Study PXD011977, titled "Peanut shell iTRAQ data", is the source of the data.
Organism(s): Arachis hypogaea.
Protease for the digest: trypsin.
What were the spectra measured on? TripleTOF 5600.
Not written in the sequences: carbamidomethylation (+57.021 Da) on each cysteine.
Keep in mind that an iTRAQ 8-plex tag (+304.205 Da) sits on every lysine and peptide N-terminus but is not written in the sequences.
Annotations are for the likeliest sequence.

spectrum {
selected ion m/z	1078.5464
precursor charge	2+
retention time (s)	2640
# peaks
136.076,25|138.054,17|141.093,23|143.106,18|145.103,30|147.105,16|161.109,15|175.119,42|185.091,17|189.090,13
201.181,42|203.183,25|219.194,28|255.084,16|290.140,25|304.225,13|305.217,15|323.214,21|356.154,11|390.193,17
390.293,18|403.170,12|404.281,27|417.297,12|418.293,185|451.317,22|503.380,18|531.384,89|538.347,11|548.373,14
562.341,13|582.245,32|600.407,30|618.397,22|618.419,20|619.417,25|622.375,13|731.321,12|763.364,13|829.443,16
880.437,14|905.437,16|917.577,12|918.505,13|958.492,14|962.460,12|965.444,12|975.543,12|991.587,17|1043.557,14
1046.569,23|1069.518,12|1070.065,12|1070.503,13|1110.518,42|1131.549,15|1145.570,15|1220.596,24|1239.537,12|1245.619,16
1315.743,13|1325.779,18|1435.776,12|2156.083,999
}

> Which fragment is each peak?
  136.076 Imm-Y
  175.119 y1
  290.140 y2
  390.293 a1
  418.293 b1
  503.380 a2
  531.384 b2
  582.245 y4
  600.407 b3-H2O
  618.419 b3
  1046.569 b7
  1069.518 p-H2O^2
  1110.518 y9
  1239.537 y10

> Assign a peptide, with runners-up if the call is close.
#1 LISPAMESLAQEYEDR (prob. 0.99)

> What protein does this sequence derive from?
Thioredoxin domain-containing protein (Ahy_B09g099668, A0A444XUD8), residues 674 to 689 (not unique: other genes encoding it, 1).

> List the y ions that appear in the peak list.
y1, y2, y4, y9 and y10.